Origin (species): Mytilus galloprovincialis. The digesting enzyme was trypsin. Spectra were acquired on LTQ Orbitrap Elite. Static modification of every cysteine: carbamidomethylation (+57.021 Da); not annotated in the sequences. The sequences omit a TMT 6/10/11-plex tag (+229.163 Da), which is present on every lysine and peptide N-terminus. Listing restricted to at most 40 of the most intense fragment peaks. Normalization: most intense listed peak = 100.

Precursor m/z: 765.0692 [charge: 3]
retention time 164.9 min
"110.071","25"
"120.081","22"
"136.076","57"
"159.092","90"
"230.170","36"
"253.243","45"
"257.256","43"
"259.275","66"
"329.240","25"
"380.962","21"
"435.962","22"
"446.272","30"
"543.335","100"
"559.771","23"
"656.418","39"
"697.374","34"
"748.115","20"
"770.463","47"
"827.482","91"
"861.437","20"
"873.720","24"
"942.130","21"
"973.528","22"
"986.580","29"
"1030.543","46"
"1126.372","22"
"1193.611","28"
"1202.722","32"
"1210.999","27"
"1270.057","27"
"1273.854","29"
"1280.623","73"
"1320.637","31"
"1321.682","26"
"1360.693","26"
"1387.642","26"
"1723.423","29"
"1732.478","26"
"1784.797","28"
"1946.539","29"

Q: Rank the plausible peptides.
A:
1. VVDLNGWSYGIYNHISAR - 0.99

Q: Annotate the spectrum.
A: 543.335: b3; 827.482: b6; 159.092: immonium W; 136.076: immonium Y; 770.463: b5; 1030.543: y9; 656.418: b4; 230.170: intact tag; 697.374: y6; 446.272: y4; 1193.611: y10; 329.240: b1; 110.071: immonium H; 973.528: y8

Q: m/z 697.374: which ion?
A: The peak at m/z 697.374 is assigned to y6, which represents the last 6 residues (NHISAR), charge 1+.

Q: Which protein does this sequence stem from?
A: Adducin (MGAL_10B092214, A0A8B6HF54), residues 141 to 158.

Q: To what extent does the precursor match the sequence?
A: Computed m/z 765.0691, giving +0.2 ppm error.